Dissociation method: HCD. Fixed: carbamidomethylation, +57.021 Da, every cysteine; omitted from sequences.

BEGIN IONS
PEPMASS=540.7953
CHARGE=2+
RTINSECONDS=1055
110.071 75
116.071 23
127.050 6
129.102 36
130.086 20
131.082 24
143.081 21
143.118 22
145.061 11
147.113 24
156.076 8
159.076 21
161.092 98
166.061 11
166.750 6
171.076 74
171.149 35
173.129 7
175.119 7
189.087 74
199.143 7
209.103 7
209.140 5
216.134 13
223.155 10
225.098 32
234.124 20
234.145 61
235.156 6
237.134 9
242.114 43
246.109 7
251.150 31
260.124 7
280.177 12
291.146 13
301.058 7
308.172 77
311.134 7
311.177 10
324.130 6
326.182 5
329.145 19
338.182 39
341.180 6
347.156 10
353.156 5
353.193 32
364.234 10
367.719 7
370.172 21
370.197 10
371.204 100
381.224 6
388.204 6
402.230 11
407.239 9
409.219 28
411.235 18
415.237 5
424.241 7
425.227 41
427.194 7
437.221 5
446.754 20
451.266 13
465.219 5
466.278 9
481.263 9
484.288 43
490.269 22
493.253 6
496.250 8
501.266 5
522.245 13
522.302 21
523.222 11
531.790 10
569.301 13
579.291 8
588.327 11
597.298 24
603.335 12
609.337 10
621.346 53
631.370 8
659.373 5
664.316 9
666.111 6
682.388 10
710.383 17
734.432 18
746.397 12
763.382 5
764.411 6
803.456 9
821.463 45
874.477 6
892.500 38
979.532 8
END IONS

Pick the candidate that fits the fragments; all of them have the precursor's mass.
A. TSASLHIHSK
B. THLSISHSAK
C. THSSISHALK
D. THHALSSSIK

Answer: A (TSASLHIHSK).

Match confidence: 99%
Assignments:
- 110.071: imm(H)
- 129.102: y(1)-H2O+
- 130.086: y(1)-NH3+
- 131.082: int. SA-CO
- 147.113: y(1)+
- 159.076: int. SA
- 161.092: a(2)+
- 171.076: b(2)-H2O+
- 189.087: b(2)+
- 216.134: y(2)-H2O+
- 223.155: int. LH-CO
- 225.098: int. HS
- 234.145: y(2)+
- 242.114: b(3)-H2O+
- 246.109: int. SAS
- 251.150: int. LH
- 260.124: b(3)+
- 311.177: y(5)++
- 329.145: b(4)-H2O+
- 338.182: int. SLH
- 347.156: b(4)+
- 353.193: y(3)-H2O+
- 364.234: int. LHI
- 367.719: y(6)++
- 371.204: y(3)+
- 402.230: y(7)-H2O++
- 409.219: int. ASLH
- 411.235: y(7)++
- 446.754: y(8)++
- 451.266: int. SLHI
- 466.278: y(4)-H2O+
- 481.263: y(9)-H2O++
- 484.288: y(4)+
- 490.269: y(9)++
- 531.790: precursor-H2O++
- 569.301: a(6)+
- 579.291: b(6)-H2O+
- 597.298: b(6)+
- 603.335: y(5)-H2O+
- 621.346: y(5)+
- 682.388: a(7)+
- 710.383: b(7)+
- 734.432: y(6)+
- 803.456: y(7)-H2O+
- 821.463: y(7)+
- 892.500: y(8)+
- 979.532: y(9)+